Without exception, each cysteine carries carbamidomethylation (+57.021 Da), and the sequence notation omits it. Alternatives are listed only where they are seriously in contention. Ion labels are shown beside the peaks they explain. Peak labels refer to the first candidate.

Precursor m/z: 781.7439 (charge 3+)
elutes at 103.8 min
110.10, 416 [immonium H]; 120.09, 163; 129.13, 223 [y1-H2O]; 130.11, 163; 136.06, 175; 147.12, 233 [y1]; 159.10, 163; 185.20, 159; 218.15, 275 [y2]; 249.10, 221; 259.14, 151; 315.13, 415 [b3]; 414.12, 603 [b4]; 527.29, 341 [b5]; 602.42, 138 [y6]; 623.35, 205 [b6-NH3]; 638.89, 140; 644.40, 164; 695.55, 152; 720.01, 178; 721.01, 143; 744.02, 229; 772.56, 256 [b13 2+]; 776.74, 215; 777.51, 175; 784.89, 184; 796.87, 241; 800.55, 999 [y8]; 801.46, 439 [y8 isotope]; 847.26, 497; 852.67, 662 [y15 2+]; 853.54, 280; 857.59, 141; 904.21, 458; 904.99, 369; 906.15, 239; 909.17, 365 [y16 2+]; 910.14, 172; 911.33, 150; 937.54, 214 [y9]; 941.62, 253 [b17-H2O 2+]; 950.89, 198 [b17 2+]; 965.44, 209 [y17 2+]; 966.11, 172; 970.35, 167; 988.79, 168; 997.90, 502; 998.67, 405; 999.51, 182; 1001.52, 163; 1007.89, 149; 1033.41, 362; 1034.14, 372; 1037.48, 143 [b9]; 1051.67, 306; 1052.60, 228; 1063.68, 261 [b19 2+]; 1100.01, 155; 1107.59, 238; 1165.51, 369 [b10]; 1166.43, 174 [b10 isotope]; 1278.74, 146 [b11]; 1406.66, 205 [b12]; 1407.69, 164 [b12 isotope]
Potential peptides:
1. (fo)-DGNVLLHEMQIQHPTASLIAK	low, 60%
2. none of these	low, 40%

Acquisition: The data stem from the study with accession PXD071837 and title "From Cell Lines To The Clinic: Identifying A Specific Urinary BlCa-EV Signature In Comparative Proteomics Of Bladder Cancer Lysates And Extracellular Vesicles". The sample derives from Homo sapiens. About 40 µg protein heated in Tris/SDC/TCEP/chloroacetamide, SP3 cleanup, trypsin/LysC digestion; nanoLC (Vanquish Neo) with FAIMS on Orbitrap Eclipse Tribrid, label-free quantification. Proteins were proteolysed with trypsin. Acquisition: HCD on Orbitrap Eclipse. Fragment m/z values are accurate only to about 0.5.